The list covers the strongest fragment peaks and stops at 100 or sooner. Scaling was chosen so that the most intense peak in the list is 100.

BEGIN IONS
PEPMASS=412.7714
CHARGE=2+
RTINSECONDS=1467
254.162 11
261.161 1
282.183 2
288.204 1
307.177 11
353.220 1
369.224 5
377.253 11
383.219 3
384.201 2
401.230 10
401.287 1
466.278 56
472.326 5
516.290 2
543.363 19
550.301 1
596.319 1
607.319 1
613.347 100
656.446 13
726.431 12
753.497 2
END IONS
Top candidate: APIAALIR, firm
PTMs: none
Calculated monoisotopic mass: 823.5280 Da
Matched intensity: 20%
Backbone bonds with an ion: 6 of 7
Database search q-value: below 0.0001
From protein: Acetyltransferase (MXAN_5952, Q1CZT4)
Observed mass: 823.528 Da
Residues the ladder does not order: I7-R8
Interpreted peaks: 543.363 is y5, 656.446 is y6, 377.253 is y7 2+, 472.326 is y4, 282.183 is b3, 753.497 is y7, 353.220 is b4, 288.204 is y2, 401.287 is y3

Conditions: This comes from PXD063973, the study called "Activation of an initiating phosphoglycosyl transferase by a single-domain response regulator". Origin (species): Myxococcus xanthus DK 1622. Experimental condition: strain: DK1622 background; material: cells. The protease here was trypsin. MS2 spectra: HCD, acquired on Orbitrap Exploris 480.